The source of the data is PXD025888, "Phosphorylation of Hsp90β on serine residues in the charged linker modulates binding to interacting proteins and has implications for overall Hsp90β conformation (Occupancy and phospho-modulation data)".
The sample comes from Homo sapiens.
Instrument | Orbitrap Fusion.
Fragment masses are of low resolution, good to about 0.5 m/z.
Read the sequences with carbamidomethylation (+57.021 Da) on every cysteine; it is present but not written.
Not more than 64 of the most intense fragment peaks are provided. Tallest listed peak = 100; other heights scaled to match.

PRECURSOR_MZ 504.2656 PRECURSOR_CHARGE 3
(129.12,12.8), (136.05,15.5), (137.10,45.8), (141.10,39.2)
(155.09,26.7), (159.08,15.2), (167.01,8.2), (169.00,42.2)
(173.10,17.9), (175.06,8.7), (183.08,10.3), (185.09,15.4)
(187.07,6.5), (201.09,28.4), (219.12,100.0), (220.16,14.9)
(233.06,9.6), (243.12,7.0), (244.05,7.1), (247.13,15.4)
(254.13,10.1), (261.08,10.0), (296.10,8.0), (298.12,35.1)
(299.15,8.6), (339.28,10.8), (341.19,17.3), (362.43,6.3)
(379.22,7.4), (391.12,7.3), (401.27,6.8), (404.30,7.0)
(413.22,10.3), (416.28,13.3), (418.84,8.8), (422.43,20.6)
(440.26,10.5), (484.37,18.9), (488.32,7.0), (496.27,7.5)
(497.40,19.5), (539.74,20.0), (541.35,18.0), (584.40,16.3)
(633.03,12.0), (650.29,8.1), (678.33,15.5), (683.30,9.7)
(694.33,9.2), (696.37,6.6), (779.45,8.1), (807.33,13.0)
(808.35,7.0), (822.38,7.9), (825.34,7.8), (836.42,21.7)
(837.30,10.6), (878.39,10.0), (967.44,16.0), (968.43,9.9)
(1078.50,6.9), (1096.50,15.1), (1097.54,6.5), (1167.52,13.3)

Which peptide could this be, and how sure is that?
FVPAEMGTHTVSVK(+8.01)
Match probability: 99%
Also possible: none in contention

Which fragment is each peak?
y1 155.09 | y2 254.13 | y3 341.19 | y4 440.26 | y5 541.35 | y6 678.33 | y7 779.45 | y8 836.42 | y8++ 418.84 | y9 967.44 | y9++ 484.37 | y10 1096.50 | y11 1167.52 | y11++ 584.40 | y12++ 633.03 | b2 247.13 | y1-H2O 137.10 | y10-H2O 1078.50 | y10-H2O++ 539.74 | a2 219.12 | y8 13C 837.30 | y9 13C 968.43 | y10 13C 1097.54